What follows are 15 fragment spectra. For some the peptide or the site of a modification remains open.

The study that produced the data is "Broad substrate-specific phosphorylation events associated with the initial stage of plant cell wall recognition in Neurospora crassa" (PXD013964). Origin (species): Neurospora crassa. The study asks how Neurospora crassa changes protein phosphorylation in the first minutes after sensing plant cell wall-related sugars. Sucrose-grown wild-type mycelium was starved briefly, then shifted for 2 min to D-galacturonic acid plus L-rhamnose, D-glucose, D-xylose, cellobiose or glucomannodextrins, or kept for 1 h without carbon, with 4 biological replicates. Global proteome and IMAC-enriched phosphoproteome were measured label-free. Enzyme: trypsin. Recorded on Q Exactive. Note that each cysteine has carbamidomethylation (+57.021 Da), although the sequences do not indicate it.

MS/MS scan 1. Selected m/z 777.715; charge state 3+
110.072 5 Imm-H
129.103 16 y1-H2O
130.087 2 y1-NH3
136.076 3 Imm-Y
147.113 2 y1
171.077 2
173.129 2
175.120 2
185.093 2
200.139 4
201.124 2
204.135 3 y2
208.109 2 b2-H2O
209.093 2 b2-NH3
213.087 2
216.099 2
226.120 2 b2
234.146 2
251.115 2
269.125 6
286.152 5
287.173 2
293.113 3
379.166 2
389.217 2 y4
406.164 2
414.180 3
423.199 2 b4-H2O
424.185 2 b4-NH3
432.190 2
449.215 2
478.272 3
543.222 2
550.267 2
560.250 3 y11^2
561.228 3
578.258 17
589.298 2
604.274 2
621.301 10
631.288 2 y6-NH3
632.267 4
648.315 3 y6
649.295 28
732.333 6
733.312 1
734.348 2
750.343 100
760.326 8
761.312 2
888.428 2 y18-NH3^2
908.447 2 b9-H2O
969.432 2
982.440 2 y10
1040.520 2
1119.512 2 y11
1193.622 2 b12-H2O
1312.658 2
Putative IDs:
- QPTNPSVTTLTAHGGYGMQANGK selected as M+1 - high
Monoisotopic mass: 2329.1121 Da | Explained intensity: 19% | Protein match: 5'-3' exoribonuclease 1 (NCU06678, Q7S7J5) | Protein's organism: Neurospora crassa | Stretches of unproven order: Q1-P2, T3-A12, G14-G17, M18-Q19, A20-N21

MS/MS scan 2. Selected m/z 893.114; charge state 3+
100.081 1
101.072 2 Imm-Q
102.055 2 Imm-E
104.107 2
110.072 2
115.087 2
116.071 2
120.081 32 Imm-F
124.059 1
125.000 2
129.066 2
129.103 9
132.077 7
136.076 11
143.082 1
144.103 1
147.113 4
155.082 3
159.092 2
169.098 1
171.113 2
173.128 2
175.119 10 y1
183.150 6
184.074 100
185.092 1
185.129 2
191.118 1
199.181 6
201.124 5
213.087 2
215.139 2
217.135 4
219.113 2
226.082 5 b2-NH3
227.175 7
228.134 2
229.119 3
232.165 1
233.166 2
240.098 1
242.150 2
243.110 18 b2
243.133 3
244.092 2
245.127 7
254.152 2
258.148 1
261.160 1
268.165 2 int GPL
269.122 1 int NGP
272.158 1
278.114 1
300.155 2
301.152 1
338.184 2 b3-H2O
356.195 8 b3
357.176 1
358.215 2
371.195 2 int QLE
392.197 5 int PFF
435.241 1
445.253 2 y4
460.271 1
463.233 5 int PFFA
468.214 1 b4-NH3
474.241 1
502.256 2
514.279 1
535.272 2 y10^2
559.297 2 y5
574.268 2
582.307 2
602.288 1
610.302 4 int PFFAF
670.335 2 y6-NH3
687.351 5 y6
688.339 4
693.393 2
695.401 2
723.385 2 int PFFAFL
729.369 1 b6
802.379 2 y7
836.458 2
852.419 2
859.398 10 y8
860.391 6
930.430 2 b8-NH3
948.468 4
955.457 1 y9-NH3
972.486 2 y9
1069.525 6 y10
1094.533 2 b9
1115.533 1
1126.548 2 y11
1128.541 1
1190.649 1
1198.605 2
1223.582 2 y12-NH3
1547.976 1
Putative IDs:
- NQLEPFFAFLIDNGPLGDQNGNVR selected as M+2 - high
- NQLEPFFAFLIDN(+0.98)GPLGDQNGNVR selected as M+1 - very low
The 1 Da shift has two readings: isotope or deamidation.
Monoisotopic mass: 2674.3140 Da | Explained intensity: 35% | Protein match: eIF-2-alpha kinase activator GCN1 (NCU05803, Q7S5P0) | Protein's organism: Neurospora crassa | Stretches of unproven order: N1-Q2, E4-F6, F7-F9, L10-N13, G21-V23

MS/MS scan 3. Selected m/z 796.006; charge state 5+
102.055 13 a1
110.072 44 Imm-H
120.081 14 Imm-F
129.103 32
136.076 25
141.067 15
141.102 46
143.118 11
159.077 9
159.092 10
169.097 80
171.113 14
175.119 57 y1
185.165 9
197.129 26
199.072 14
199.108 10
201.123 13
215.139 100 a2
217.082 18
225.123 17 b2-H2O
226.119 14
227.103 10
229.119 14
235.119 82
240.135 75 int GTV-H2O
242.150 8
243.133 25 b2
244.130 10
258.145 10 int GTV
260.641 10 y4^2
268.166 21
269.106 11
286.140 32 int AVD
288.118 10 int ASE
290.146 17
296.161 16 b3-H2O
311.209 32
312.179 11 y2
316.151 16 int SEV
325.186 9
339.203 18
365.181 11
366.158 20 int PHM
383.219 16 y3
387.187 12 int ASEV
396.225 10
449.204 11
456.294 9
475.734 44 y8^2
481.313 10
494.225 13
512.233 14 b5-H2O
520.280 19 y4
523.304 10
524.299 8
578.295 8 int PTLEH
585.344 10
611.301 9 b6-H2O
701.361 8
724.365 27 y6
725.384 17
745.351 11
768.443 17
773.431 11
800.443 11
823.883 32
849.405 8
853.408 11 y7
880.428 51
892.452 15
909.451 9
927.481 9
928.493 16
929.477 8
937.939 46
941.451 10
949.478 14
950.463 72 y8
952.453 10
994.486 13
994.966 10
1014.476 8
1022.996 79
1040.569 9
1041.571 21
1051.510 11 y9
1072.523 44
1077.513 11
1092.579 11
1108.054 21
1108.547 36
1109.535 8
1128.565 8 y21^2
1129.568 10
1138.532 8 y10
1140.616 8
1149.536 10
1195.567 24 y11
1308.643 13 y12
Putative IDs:
- ELASEVLPHMPTAVDKPTLEHIGTVIGSTPEGFHAHR selected as M+2 - high
Monoisotopic mass: 3973.0156 Da | Explained intensity: 37% | Protein match: 2-oxoglutarate dehydrogenase, mitochondrial (tca-7, Q7SC30) | Protein's organism: Neurospora crassa | Stretches of unproven order: E1-L2, A3-K16, P17-V25, G32-F33

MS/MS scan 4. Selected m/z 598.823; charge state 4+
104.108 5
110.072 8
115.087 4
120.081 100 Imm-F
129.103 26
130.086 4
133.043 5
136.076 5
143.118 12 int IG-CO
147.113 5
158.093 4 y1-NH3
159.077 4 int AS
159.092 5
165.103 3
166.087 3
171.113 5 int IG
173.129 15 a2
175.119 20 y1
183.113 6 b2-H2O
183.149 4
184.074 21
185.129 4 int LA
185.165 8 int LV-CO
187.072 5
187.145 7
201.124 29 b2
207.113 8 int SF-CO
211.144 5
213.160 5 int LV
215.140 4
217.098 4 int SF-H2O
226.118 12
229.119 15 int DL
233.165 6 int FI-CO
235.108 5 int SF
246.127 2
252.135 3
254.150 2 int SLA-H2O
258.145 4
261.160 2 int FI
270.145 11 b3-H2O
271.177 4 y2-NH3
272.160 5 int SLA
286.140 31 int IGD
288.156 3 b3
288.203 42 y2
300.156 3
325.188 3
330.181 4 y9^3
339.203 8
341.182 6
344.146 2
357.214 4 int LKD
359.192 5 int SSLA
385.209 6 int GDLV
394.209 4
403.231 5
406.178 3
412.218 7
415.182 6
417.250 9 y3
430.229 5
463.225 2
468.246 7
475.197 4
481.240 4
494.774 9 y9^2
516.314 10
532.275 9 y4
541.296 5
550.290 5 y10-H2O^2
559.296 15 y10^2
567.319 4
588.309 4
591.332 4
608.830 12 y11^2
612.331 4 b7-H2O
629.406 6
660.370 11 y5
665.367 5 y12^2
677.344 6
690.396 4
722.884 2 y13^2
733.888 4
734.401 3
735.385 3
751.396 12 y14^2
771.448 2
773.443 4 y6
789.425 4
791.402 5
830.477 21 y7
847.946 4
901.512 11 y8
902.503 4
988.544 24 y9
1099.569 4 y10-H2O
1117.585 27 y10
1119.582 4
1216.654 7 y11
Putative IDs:
- ISSLAASFIGDLVESAGLKDELR selected as M+1 - very high
Monoisotopic mass: 2390.2693 Da | Explained intensity: 66% | Protein match: Phosphoacetylglucosamine mutase (NCU07458, Q7SD48) | Protein's organism: Neurospora crassa | Stretches of unproven order: I1-S2, L4-I9

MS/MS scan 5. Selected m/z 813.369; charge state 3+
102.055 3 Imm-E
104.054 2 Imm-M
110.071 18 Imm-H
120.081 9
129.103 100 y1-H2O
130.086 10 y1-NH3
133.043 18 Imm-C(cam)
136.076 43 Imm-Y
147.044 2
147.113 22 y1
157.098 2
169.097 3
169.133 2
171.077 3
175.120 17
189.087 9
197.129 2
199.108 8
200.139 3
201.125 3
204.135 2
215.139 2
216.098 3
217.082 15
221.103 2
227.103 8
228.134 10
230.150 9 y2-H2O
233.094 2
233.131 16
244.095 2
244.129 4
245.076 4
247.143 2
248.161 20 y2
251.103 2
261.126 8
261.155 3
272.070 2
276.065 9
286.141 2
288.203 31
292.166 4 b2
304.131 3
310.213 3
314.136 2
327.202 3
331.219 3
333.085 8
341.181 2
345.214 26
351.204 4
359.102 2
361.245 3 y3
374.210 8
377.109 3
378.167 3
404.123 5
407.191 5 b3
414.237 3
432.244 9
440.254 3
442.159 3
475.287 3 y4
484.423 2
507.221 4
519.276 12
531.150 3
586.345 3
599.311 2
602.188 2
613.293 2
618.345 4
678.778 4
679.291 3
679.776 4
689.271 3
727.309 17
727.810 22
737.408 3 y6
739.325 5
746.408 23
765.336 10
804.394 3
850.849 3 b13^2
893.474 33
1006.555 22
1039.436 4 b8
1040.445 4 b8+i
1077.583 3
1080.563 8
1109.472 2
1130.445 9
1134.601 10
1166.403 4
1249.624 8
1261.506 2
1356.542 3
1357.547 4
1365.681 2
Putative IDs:
- YKDECTIEHM(+15.99)YVDYVNITK selected as M+1 - high
Monoisotopic mass: 2436.0977 Da | Explained intensity: 34% | Protein match: Pyruvate kinase (ace-8, Q7RVA8) | Protein's organism: Neurospora crassa | Stretches of unproven order: Y1-K2, E4-E8, H9-D13, Y14-V15

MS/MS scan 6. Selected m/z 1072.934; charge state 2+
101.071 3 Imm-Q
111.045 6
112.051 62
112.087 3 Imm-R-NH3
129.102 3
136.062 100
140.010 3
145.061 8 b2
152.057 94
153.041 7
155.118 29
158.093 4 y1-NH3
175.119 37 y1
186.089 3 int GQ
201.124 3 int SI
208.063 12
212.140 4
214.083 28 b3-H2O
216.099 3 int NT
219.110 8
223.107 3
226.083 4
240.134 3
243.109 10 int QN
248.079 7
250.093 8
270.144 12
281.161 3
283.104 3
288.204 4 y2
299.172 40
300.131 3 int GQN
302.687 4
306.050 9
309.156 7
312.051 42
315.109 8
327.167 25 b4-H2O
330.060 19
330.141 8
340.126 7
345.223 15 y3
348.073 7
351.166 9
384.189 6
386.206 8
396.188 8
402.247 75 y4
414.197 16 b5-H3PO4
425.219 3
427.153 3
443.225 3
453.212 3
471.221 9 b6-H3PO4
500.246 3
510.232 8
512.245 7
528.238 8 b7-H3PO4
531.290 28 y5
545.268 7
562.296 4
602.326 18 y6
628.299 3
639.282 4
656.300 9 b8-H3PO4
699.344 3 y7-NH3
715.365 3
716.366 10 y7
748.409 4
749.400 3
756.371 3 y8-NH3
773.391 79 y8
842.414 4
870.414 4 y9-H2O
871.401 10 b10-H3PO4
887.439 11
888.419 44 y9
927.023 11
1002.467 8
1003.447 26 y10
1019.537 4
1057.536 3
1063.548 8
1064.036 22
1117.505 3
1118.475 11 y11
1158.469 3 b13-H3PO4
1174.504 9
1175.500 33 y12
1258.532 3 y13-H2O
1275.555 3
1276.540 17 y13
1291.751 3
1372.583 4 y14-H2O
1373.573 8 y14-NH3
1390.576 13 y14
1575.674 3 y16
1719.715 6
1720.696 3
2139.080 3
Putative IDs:
- SGSIS(+79.97)GGQNTGDDN(+0.98)GNAEGGLR selected as M+1 - high
Monoisotopic mass: 2142.8451 Da | Explained intensity: 45% | Protein match: Cell wall biogenesis protein phosphatase Ssd1 (gul-1, Q1K842) | Protein's organism: Neurospora crassa | Stretches of unproven order: S1-G2, S3-G6, G7-Q8

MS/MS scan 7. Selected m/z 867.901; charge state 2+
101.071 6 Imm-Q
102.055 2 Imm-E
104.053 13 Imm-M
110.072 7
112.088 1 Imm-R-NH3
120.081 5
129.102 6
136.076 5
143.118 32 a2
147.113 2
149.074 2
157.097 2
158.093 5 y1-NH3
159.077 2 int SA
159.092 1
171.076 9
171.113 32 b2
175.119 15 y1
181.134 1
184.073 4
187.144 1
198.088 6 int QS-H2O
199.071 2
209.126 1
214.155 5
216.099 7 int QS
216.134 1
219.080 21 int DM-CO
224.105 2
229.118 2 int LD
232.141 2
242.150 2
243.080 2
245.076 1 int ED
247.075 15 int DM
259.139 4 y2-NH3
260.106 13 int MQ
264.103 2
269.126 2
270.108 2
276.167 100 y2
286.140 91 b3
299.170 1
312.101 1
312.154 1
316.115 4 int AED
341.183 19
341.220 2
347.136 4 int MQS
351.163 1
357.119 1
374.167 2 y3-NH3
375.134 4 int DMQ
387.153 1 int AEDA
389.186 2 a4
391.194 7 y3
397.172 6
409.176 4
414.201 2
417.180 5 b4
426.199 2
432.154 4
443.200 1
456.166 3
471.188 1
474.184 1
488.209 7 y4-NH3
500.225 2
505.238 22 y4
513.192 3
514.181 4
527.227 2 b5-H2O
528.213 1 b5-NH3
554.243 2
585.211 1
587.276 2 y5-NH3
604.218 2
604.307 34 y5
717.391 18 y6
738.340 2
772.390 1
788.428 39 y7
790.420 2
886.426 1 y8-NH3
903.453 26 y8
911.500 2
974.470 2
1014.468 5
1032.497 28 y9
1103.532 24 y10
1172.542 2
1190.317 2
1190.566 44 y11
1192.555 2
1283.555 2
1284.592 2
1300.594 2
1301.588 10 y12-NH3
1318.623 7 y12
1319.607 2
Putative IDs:
- GLDMQSAEDAIVNN(+0.98)TR - very high
Monoisotopic mass: 1733.7890 Da | Explained intensity: 80% | Protein match: Thiamine thiazole synthase (NCU06110, Q1K6I4) | Protein's organism: Neurospora crassa | Stretches of unproven order: G1-L2

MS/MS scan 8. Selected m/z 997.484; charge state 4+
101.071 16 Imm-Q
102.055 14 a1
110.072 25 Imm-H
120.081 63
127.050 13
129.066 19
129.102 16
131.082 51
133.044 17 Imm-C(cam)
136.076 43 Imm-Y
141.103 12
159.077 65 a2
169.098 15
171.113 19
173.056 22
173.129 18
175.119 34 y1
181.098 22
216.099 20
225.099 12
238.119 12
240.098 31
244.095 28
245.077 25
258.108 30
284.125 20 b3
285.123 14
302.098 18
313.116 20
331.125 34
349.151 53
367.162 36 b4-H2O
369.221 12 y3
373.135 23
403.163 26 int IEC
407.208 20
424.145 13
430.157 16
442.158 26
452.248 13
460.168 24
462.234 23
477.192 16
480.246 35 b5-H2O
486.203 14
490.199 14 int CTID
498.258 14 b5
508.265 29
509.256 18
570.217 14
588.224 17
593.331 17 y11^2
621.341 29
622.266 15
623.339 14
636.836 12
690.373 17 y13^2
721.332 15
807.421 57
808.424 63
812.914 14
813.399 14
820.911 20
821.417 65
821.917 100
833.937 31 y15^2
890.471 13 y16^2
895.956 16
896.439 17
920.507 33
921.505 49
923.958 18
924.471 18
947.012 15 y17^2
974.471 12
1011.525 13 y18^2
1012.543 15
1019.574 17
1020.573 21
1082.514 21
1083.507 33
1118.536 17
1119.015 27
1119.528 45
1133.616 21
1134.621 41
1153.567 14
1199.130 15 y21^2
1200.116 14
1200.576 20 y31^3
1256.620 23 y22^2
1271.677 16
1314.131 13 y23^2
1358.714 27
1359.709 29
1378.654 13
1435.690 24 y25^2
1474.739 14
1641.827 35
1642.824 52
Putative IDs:
- EGPTLIECTIDQDDCSKELITWGHYVAAANARPPR selected as M+3 - high
Monoisotopic mass: 3982.8942 Da | Explained intensity: 23% | Protein match: Pyruvate decarboxylase (cfp, P33287) | Protein's organism: Neurospora crassa | Stretches of unproven order: E1-P3, I6-I10, D11-Q12, C15-K17, T21-W22, G23-H24, Y25-R32

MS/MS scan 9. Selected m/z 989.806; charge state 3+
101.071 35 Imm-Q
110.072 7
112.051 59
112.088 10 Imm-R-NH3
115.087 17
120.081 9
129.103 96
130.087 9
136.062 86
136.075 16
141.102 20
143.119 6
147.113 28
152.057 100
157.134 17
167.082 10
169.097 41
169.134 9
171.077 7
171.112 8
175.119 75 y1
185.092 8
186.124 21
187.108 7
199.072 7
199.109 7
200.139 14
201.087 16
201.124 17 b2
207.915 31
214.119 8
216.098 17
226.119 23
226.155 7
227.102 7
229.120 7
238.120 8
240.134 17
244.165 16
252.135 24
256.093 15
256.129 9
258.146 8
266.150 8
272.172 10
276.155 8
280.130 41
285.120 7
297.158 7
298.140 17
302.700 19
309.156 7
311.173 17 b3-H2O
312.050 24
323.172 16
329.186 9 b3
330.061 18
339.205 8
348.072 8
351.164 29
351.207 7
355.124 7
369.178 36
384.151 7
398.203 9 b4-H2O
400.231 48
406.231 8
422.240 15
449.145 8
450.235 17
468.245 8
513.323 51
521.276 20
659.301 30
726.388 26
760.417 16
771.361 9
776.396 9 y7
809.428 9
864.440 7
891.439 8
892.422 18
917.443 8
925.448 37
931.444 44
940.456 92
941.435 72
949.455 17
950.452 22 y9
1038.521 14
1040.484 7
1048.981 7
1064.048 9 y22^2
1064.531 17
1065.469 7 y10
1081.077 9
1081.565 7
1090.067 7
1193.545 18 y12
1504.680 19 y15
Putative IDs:
- ISQSLSGS(+79.97)PGVLGAKPVDGADSSPSSQTTR selected as M+1 - low
- ISQSLS(+79.97)GSPGVLGAKPVDGADSSPSSQTTR selected as M+1 - very low
- ISQS(+79.97)LSGSPGVLGAKPVDGADSSPSSQTTR selected as M+1 - very low
The site of the modification is ambiguous.
Protein match: Isochorismatase family protein (NCU05807, Q7S5N6) | Protein's organism: Neurospora crassa

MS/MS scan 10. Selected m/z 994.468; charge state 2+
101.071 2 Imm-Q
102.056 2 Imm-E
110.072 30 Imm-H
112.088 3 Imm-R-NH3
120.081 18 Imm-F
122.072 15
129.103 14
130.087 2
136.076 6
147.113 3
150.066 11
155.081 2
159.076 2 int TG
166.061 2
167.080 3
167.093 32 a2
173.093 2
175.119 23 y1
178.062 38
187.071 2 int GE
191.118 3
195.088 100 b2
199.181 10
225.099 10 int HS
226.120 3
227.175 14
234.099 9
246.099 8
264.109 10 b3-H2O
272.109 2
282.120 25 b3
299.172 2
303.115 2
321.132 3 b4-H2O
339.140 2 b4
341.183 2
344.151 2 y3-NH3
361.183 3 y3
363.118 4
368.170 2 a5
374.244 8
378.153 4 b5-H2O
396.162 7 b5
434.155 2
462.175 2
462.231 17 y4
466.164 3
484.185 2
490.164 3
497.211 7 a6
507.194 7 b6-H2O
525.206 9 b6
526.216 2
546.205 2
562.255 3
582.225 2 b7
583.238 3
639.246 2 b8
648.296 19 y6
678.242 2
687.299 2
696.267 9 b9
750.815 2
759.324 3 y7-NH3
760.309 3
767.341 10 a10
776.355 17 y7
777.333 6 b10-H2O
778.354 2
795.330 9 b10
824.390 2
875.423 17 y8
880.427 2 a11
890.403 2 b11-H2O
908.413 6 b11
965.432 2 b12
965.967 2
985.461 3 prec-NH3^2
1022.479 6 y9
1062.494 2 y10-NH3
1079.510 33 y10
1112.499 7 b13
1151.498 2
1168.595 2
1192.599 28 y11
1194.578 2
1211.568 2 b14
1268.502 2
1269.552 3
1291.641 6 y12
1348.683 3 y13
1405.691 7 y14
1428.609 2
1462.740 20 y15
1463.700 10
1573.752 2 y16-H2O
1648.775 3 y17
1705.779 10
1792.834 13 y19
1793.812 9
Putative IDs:
- GHSGGEGGGVLGFVQGETGER selected as M+1 - very high
Monoisotopic mass: 1985.9191 Da | Explained intensity: 70% | Protein match: Ribosome biogenesis protein Sqt1 (NCU02477, Q7SG87) | Protein's organism: Neurospora crassa | Stretches of unproven order: G1-H2, G16-E17, G19-E20

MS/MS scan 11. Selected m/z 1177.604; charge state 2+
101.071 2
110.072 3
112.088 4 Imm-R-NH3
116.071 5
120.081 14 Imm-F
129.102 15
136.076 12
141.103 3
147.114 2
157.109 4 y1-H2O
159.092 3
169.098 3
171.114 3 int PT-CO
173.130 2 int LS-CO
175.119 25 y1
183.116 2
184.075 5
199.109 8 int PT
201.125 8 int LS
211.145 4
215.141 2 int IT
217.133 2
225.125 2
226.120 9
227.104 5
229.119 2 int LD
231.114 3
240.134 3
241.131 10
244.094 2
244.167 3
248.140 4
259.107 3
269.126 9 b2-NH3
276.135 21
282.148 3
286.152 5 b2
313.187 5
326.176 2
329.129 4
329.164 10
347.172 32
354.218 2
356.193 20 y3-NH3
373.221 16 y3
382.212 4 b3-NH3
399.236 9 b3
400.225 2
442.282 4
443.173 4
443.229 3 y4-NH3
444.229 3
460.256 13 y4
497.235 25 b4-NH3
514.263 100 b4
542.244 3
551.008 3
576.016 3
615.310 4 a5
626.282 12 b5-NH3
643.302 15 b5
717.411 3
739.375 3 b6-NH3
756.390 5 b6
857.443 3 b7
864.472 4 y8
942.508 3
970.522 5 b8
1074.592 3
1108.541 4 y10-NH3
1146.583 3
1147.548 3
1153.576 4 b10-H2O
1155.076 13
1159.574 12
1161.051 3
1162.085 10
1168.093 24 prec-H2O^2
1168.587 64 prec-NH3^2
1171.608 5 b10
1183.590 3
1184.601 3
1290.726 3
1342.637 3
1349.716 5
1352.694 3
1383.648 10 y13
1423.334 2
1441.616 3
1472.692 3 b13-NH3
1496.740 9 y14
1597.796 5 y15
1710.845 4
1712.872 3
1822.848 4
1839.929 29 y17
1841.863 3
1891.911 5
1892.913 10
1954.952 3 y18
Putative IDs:
- RELDEITLSNGNFFGSLSPTR selected as M+1 - very high
Monoisotopic mass: 2352.1710 Da | Explained intensity: 61% | Protein match: Large ribosomal subunit protein uL24m (mrpl40, Q7RXU7) | Protein's organism: Neurospora crassa | Stretches of unproven order: R1-E2, S9-N10, G11-F13, F14-L17, P19-T20

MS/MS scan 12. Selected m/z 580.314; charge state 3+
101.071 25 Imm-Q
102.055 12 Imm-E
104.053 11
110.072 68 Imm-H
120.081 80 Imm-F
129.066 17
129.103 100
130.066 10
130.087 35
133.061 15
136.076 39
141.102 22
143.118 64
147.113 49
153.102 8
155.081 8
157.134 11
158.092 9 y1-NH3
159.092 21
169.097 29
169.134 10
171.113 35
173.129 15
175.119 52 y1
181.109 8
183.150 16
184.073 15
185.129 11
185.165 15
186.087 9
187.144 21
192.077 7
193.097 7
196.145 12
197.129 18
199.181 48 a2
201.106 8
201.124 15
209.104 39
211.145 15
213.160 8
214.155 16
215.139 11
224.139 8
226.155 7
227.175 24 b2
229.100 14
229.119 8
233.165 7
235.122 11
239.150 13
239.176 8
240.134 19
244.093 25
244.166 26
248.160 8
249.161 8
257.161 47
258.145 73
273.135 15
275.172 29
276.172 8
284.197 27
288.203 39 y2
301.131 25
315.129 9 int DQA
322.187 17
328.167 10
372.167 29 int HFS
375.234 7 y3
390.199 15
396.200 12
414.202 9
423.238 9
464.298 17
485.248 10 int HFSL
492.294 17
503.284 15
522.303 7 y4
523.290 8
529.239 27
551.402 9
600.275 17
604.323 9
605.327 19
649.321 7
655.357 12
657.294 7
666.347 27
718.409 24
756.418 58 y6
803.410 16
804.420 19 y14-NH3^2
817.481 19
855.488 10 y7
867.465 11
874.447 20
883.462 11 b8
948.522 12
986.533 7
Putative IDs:
- LLVDQANEVPHFSLR selected as M+1 - moderate

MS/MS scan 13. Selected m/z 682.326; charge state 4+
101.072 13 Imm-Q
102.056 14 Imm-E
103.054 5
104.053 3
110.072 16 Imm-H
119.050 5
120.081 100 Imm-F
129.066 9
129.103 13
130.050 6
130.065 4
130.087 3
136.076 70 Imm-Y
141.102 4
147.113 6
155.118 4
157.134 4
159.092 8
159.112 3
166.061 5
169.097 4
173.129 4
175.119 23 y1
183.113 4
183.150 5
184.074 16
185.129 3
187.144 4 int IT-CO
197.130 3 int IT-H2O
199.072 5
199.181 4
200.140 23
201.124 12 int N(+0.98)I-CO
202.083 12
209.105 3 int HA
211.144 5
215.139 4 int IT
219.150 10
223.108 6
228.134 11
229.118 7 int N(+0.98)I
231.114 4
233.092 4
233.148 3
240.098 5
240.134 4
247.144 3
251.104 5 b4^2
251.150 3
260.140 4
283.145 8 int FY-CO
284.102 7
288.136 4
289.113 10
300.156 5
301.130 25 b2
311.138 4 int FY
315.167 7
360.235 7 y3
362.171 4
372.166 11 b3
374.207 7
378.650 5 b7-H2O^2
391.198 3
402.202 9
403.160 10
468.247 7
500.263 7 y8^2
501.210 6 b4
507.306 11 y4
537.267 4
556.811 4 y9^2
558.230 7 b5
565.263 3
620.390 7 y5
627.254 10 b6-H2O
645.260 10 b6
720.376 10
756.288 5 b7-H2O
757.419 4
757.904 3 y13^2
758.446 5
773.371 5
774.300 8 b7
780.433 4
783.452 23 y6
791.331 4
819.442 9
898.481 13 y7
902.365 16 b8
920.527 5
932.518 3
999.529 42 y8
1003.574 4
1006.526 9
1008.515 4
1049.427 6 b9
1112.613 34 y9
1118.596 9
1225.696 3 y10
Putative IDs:
- YHAEGSEQFYSSN(+0.98)IITDYLFGKR - low
- YHAEGSEQFYSSNIITDYLFGKR selected as M+1 - low
The 1 Da shift has two readings: isotope or deamidation.
Protein match: Presequence protease, mitochondrial (NCU11027, V5IP54) | Protein's organism: Neurospora crassa

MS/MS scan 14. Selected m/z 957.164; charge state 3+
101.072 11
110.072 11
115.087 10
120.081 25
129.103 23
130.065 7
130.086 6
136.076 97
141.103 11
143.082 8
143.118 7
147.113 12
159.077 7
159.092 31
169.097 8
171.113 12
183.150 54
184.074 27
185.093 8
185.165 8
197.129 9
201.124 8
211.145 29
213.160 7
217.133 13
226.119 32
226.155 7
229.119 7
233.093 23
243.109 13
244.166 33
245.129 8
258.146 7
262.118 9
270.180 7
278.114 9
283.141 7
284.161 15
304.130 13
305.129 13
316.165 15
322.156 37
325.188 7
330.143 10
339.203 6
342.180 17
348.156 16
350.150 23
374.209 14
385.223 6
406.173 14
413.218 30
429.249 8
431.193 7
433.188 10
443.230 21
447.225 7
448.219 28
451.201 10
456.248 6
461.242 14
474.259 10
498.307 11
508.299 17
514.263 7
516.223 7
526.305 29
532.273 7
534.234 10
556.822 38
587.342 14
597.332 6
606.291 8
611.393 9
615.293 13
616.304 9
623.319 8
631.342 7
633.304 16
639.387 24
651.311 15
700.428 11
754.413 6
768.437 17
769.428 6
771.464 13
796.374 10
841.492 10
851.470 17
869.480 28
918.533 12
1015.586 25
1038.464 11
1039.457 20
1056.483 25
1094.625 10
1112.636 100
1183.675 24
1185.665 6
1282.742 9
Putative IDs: unassigned

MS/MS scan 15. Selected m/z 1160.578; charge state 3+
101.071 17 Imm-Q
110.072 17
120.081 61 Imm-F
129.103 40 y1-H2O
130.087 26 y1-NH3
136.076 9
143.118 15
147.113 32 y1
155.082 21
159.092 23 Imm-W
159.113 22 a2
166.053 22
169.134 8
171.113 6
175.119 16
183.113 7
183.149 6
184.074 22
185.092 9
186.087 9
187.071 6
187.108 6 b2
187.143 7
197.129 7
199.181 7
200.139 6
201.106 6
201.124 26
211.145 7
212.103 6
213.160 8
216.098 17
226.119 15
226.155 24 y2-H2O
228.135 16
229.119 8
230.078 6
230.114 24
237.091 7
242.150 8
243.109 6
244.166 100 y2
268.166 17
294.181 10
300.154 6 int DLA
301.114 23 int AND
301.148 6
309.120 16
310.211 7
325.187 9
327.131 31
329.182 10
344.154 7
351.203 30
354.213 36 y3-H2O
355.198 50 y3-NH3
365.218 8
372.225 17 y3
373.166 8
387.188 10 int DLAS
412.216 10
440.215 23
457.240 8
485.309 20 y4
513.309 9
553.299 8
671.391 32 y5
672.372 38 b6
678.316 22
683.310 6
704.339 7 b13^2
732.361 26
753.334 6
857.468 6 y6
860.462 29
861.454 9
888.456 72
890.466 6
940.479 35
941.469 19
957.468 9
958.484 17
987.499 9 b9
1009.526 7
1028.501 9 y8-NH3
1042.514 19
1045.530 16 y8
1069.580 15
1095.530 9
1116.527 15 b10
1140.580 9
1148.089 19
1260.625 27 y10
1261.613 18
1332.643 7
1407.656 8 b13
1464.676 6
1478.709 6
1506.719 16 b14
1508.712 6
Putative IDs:
- SVDLTRPSMESGFVANDIDLASQSTWWLQPK selected as M+1 - moderate
- SVDLTRPSMESGFVANDIDLASQ(+0.98)STWWLQPK - very low
- SVDLTRPSMESGFVAN(+0.98)DIDLASQSTWWLQPK - very low
The 1 Da shift has two readings: isotope or deamidation.
Protein match: SH3 domain-containing protein (NCU07012, Q7S8D4) | Protein's organism: Neurospora crassa